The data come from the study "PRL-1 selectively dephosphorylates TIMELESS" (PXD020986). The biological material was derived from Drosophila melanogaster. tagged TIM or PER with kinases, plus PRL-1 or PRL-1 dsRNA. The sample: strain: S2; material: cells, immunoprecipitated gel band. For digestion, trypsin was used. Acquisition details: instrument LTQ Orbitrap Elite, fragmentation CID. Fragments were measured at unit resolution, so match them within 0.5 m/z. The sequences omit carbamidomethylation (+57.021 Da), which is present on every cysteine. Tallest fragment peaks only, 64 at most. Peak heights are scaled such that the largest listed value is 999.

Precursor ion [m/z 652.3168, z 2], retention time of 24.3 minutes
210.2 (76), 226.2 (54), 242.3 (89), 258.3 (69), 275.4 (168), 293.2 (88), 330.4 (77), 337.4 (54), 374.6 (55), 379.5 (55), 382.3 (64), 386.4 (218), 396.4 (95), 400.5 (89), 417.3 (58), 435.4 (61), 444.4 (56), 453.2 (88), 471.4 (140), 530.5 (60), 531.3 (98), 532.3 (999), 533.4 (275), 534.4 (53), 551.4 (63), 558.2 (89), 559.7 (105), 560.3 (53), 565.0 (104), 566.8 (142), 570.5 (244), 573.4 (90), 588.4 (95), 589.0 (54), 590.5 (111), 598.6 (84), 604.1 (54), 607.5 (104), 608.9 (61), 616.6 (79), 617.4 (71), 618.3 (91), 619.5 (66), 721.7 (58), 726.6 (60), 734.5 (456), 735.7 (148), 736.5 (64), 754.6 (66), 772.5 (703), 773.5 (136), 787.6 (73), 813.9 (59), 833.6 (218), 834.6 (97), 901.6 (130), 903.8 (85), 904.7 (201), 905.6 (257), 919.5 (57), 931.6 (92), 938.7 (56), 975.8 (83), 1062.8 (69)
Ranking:
* PGSSAAVSDPCKK (confidence 99%)
Mods: only the fixed ones
Calculated monoisotopic mass: 1302.6238 Da
Bond coverage: 9 of 12
Specificity: one end was not made by the enzyme
Order not shown by the fragments: G2-S3, S8-D9
Labelled peaks: {"y4": 532.3, "b9": 772.5, "y6": 734.5, "y4 13C": 533.4, "b7": 570.5, "y7": 833.6, "y8": 904.7, "y2": 275.4, "b6": 471.4, "b9 13C": 773.5, "y7 13C": 834.6, "b3": 242.3, "y9": 975.8, "y2-NH3": 258.3, "y10": 1062.8, "b9-H2O": 754.6, "b5-H2O": 382.3, "y3": 435.4, "y12 2+": 604.1}